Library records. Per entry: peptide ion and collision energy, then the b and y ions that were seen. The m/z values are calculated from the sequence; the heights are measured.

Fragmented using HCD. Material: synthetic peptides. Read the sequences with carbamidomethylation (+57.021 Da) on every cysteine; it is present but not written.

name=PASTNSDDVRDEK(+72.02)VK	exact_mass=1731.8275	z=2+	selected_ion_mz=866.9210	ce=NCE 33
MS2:
147.113(64) (y1)
169.097(100) (b2)
246.181(39) (y2)
256.129(60) (b3)
357.177(16) (b4)
446.297(29) (y3)
471.220(12) (b5)
575.340(41) (y4)
673.279(18) (b7)
739.360(30) (y12 2+)
744.334(54) (b13 2+)
782.876(67) (y13 2+)
788.306(35) (b8)
793.868(24) (b14 2+)
818.395(35) (y14 2+)
846.468(18) (y6)
945.536(99) (y7)
1060.563(37) (y8)
1158.502(31) (b11)
1175.590(21) (y9)
1262.622(44) (y10)
1287.545(41) (b12)
1376.665(40) (y11)
1477.713(33) (y12)
1487.661(30) (b13)
1564.745(44) (y13)
1586.729(19) (b14)
1635.782(19) (y14)

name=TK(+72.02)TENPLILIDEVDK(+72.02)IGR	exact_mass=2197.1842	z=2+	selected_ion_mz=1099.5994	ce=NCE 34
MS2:
175.119(25) (y1)
232.140(19) (y2)
302.171(49) (b2)
345.224(7) (y3)
403.219(22) (b3)
532.261(8) (b4)
545.341(50) (y4)
646.304(5) (b5)
660.367(9) (y5)
743.357(3) (b6)
759.436(12) (y6)
856.441(4) (b7)
888.479(35) (y7)
969.525(6) (b8)
1003.505(42) (y8)
1116.589(50) (y9)
1229.674(100) (y10)
1342.758(41) (y11)
1455.842(11) (y12)
1552.895(80) (y13)
1666.937(20) (y14)
1795.980(6) (y15)
1897.028(10) (y16)

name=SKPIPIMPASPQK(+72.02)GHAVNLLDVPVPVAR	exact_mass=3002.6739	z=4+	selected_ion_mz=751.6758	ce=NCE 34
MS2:
157.097(2) (b3 2+)
175.119(12) (y1)
216.134(4) (b2)
221.642(6) (y4 2+)
246.156(2) (y2)
313.187(2) (b3)
319.703(8) (y6 2+)
369.237(2) (y7 2+)
426.271(6) (b4)
442.277(43) (y4)
541.346(4) (y5)
636.408(4) (b6)
638.398(100) (y6)
737.467(10) (y7)
767.448(6) (b7)
821.443(4) (b15 2+)
852.494(17) (y8)
856.961(5) (b16 2+)
906.495(5) (b17 2+)
935.538(2) (b9)
963.517(15) (b18 2+)
965.578(2) (y9)
1020.059(9) (b19 2+)
1022.570(5) (b10)
1134.115(13) (b21 2+)

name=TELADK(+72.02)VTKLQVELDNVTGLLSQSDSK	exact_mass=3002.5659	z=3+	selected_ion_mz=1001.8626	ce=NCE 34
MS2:
147.113(12) (y1)
231.098(40) (b2)
234.145(14) (y2)
344.182(11) (b3)
349.172(8) (y3)
436.204(19) (y4)
564.262(16) (y5)
586.332(12) (b10 2+)
651.294(48) (y6)
764.378(27) (y7)
803.402(10) (y15 2+)
930.478(16) (b8)
934.484(41) (y9)
935.494(16) (b16 2+)
1035.532(60) (y10)
1035.552(60) (b18 2+)
1058.573(13) (b9)
1248.643(20) (y12)
1284.692(100) (b23 2+)
1295.185(11) (y23 2+)
1299.715(22) (b11)
1363.670(16) (y13)

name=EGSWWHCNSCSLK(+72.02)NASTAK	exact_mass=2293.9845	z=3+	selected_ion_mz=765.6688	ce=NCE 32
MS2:
147.113(58) (y1)
187.071(20) (b2)
218.150(19) (y2)
296.158(6) (y6 2+)
319.198(21) (y3)
396.217(11) (y7 2+)
406.230(34) (y4)
452.759(3) (y8 2+)
460.183(2) (b4)
477.267(32) (y5)
591.310(68) (y6)
783.321(1) (b6)
791.426(100) (y7)
904.510(15) (y8)
909.870(3) (b14 2+)
918.412(5) (y15 2+)
991.542(68) (y9)
1011.451(5) (y16 2+)
1512.678(2) (y13)